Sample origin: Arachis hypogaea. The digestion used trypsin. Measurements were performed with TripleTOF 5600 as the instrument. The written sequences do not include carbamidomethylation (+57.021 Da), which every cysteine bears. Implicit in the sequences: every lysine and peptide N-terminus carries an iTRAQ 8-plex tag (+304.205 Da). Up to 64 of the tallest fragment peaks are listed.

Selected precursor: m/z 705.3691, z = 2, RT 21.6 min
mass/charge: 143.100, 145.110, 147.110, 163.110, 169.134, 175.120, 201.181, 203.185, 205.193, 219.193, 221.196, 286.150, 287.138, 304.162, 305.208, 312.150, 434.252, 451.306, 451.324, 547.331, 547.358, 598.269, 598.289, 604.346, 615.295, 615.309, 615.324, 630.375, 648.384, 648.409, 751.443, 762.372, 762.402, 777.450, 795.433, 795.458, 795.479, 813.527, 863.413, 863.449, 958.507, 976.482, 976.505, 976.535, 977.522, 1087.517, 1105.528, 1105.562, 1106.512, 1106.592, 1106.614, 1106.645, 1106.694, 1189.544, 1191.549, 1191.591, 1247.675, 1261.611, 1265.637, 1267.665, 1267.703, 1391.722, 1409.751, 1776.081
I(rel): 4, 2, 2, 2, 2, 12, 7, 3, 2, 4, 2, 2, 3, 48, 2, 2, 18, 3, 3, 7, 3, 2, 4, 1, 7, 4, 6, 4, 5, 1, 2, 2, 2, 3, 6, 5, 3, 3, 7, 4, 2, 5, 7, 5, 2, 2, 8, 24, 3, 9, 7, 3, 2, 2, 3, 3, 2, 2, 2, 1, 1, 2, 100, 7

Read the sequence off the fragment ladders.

The precursor m/z of 705.3691 at charge 2+ translates to a neutral mass of 1408.724 Da.

Take water plus a proton (19.018) as the start and read the y series from the C-terminus:
y1 175.120: +156.102 = R
y2 304.162: +129.042 = E
y 615.309: +311.147 = an unassigned stretch
y 762.372: +147.063 = F
y 863.413: +101.041 = T
y 976.505: +113.092 = L/I
The gap from the last y ion to the whole peptide (MH+) is 433.23, which corresponds to E with the terminal +304.21

b ladder, starting at 1.007 for a proton, read from the N-terminus:
b1 434.252: +433.245 = E with the terminal +304.21
b2 547.331: +113.079 = L/I
b3 648.384: +101.053 = T
b4 795.458: +147.074 = F
b 1106.614: +311.156 = an unassigned stretch
Step from the last b ion to MH+ less water: 285.11 = an unassigned stretch

Sequence with mass gaps: ELTF[gap 311.156]ER. Each L may be isoleucine.

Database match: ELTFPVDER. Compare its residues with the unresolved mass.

- PVD: calculated 311.148, observed 311.156
Whole peptide: calculated 1408.750 Da, measured 1408.724.

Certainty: 99%
Matched peaks: 175.120 = y1, 286.150 = y2-H2O, 287.138 = y2-NH3, 304.162 = y2, 434.252 = b1, 547.331 = b2, 598.289 = y5-NH3, 615.309 = y5, 630.375 = b3-H2O, 648.384 = b3, 762.372 = y6, 777.450 = b4-H2O, 795.458 = b4, 863.413 = y7, 958.507 = y8-H2O, 976.505 = y8, 1106.614 = b7, 1409.751 = parent